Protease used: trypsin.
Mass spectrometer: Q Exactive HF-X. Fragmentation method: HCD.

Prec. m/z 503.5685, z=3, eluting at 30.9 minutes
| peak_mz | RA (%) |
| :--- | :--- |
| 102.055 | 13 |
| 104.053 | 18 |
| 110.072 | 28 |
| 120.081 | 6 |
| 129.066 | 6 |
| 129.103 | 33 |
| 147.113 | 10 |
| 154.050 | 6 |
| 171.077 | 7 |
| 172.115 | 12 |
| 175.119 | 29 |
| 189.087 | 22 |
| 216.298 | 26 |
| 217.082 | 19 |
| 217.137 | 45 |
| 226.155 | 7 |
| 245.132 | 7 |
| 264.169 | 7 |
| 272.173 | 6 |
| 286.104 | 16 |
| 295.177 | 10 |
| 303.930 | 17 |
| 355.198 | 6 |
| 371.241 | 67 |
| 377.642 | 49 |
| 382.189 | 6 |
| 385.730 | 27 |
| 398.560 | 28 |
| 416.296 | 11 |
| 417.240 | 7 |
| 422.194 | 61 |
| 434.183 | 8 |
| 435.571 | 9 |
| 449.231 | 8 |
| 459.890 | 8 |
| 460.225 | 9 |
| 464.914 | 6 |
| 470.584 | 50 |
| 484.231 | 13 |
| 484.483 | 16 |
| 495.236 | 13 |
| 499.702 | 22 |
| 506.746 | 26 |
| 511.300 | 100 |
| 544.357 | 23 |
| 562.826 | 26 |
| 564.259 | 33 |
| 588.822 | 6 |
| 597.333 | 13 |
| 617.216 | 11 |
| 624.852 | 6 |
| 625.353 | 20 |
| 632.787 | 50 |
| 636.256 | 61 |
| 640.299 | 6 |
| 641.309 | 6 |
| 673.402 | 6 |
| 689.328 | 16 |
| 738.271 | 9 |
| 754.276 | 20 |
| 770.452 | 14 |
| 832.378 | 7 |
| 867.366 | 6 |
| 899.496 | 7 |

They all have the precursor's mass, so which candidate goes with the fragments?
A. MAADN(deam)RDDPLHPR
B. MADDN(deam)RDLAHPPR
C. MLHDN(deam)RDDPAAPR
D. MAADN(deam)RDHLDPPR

Chosen: C (MLHDN(deam)RDDPAAPR). Matches (b and y ions) = 3 for A, 3 for B, 11 for C and 4 for D.

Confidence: 99%
Fragment ions: 104.053 immonium M, 110.072 immonium H, 175.119 y1, 217.137 a2, 245.132 b2, 272.173 y2, 382.189 b3, 422.194 y11³⁺, 449.231 y8²⁺, 459.890 y12³⁺, 460.225 y12³⁺ M+1, 499.702 b8²⁺, 506.746 y9²⁺, 511.300 y5, 564.259 y10²⁺, 632.787 y11²⁺, 689.328 y12²⁺